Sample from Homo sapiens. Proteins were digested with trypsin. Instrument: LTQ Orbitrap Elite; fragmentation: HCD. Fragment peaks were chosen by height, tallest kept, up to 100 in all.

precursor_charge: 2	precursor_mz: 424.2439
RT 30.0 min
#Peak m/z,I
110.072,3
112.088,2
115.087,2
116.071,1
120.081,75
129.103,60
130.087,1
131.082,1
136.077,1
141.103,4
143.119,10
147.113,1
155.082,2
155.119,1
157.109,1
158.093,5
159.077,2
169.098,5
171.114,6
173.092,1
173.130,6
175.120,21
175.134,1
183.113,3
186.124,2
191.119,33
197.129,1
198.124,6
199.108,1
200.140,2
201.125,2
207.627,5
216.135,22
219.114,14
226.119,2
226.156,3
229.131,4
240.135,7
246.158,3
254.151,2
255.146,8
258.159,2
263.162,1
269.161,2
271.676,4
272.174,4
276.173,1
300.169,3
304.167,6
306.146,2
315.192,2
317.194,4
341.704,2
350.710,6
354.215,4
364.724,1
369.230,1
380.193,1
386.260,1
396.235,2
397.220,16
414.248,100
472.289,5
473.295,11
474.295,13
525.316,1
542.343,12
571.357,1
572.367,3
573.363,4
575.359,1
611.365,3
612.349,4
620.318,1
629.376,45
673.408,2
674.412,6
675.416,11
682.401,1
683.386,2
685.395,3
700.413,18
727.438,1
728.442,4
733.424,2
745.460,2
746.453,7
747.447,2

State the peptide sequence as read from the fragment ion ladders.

The precursor sits at m/z 424.2439 with charge 2+, so the neutral mass is 846.473 Da.

Start at 19.018 (water plus a proton) and follow the y series from the C-terminus:
y1 175.120: +156.102 = R
y2 246.158: +71.038 = A
y3 317.194: +71.036 = A
y4 414.248: +97.054 = P
y5 542.343: +128.095 = K
y6 629.376: +87.033 = S
y7 700.413: +71.037 = A
From the end of the y ladder to the whole peptide (MH+): 147.07 = F

Reading the b ions from the N-terminus, with a proton (1.007) as the start:
b2 219.114: +218.107 = a mass that would fit A + F
b3 306.146: +87.032 = S

FASKPAAR matches; calculated mass 846.471 Da.

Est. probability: 0.99
Assignments:
* 112.088 = imm. R-NH3
* 120.081 = imm. F
* 131.082 = internal AS-CO
* 141.103 = internal PA-CO
* 157.109 = y1-H2O+
* 158.093 = y1-NH3+
* 159.077 = internal AS
* 169.098 = internal PA
* 175.120 = y1+
* 191.119 = a2+
* 198.124 = internal SK-H2O
* 207.627 = y4++
* 216.135 = internal SK
* 219.114 = b2+
* 226.156 = internal KP
* 229.131 = y2-NH3+
* 240.135 = internal PAA
* 246.158 = y2+
* 263.162 = y5-NH3++
* 271.676 = y5++
* 300.169 = y3-NH3+
* 306.146 = b3+
* 315.192 = y6++
* 317.194 = y3+
* 341.704 = y7-H2O++
* 350.710 = y7++
* 396.235 = y4-H2O+
* 397.220 = y4-NH3+
* 414.248 = y4+
* 525.316 = y5-NH3+
* 542.343 = y5+
* 611.365 = y6-H2O+
* 612.349 = y6-NH3+
* 629.376 = y6+
* 682.401 = y7-H2O+
* 683.386 = y7-NH3+
* 700.413 = y7+